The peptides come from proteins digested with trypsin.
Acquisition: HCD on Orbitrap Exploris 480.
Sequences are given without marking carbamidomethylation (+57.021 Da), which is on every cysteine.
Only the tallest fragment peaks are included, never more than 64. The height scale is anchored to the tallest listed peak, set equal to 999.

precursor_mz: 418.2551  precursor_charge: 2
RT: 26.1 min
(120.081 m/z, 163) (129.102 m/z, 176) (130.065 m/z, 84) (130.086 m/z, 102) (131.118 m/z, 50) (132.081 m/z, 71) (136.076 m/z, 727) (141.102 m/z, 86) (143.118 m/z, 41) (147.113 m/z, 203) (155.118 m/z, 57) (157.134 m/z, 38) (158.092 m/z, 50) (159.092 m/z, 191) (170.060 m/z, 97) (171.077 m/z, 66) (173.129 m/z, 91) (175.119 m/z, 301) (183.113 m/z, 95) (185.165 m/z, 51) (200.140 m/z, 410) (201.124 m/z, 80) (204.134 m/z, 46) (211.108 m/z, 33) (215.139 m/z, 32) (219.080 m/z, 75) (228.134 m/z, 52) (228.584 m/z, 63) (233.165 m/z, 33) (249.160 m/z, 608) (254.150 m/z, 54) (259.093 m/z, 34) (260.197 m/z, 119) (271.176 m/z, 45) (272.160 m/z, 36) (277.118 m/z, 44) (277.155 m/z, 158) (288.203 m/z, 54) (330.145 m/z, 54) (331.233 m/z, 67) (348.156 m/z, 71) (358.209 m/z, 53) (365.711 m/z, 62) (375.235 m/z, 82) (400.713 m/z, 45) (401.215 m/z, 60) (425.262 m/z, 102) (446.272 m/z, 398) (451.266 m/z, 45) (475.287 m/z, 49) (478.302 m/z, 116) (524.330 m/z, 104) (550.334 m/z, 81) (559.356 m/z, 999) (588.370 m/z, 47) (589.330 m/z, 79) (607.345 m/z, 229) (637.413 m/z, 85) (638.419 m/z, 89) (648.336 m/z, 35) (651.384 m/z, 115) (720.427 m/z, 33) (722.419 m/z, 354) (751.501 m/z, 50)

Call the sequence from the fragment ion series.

Precursor m/z = 418.2551, charge = 2+, neutral mass = 834.496 Da.

The y series goes from the C-terminus, and its starting value is water plus a proton (19.018):
y1 175.119: +156.101 = R
y2 288.203: +113.084 = L/I
y3 375.235: +87.032 = S
y4 446.272: +71.037 = A
y5 559.356: +113.084 = L/I
y6 722.419: +163.063 = Y
How far from the last y ion to MH+? 113.08 = L/I

The match is the peptide LYLASLR. Its calculated mass is 834.496 Da. Caveat: nothing in these steps tells L from I.

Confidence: 99%
Explained peaks:
* 136.076 = imm(Y)
* 158.092 = y(1)-NH3
* 173.129 = internal SL-CO
* 175.119 = y(1)
* 183.113 = internal SL-H2O
* 201.124 = internal SL
* 249.160 = a(2)
* 254.150 = internal LAS-H2O
* 271.176 = y(2)-NH3
* 272.160 = internal LAS
* 277.155 = b(2)
* 288.203 = y(2)
* 358.209 = y(3)-NH3
* 375.235 = y(3)
* 446.272 = y(4)
* 559.356 = y(5)
* 722.419 = y(6)